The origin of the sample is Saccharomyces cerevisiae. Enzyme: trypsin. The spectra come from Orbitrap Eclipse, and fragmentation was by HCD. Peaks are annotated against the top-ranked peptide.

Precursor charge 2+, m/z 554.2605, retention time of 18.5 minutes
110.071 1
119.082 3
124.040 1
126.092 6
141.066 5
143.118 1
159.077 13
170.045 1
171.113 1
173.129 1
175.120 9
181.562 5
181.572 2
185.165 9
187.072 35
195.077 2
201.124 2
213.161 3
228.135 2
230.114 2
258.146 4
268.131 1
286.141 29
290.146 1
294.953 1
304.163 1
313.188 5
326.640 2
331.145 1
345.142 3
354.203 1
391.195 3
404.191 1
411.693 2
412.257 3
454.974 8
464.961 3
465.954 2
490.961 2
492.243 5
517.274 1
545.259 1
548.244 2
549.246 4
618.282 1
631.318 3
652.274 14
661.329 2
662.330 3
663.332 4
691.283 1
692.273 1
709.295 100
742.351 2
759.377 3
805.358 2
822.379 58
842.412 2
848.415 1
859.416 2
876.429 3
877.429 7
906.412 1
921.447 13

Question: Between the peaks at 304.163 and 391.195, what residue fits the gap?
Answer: The observed gap, 87.032, agrees with the residue mass of serine (S), 87.032.

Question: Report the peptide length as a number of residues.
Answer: The peptide has 10 residues.

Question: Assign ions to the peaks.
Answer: 175.120 y1 +R, 304.163 y2 +E, 391.195 y3 +S, 492.243 y4 +T, 652.274 y5 +C[Carbamidomethyl], 326.640 y5++, 709.295 y6 +G, 822.379 y7 +L, 411.693 y7++, 921.447 y8 +V, 187.072 b2 +GE, 286.141 b3 +V, 691.283 y6-H2O, 692.273 y6-NH3, 805.358 y7-NH3, 268.131 b3-H2O, 159.077 a2, 258.146 a3, 545.259 precursor-H2O++, 143.118 internal LG-CO, 171.113 internal LG, 185.165 internal VL-CO, 213.161 internal VL, 331.145 internal LGC[Carbamidomethyl]

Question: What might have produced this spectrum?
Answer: {"GEVLGC[Carbamidomethyl]TSER": "99%"}

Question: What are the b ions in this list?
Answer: b2 and b3.

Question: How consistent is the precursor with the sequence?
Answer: Using the theoretical m/z of 554.2586, one obtains an error of +3.4 ppm.

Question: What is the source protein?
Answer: 2-(3-amino-3-carboxypropyl)histidine synthase subunit 1 (DPH1, P40487), residues 234 to 243.